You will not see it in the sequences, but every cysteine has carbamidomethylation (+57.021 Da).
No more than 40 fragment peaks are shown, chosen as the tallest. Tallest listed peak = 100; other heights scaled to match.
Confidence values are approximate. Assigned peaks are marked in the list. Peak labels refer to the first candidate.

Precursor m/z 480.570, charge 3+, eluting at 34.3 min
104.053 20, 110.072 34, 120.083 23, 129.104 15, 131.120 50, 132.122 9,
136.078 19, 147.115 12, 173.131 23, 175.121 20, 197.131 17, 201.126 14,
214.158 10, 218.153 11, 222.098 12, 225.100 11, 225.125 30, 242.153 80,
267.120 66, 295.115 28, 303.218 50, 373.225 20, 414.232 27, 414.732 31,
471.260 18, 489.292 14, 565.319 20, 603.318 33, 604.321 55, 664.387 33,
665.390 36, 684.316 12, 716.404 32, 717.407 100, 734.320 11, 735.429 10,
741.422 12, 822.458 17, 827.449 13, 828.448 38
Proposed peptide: unassigned
Measured neutral mass: 1438.688 Da

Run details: Sample conditions: material: bacterial cells; medium: meat simulation medium; time: exponential growth phase. Cleaved with trypsin. Recorded with HCD fragmentation (instrument: Q Exactive HF-X).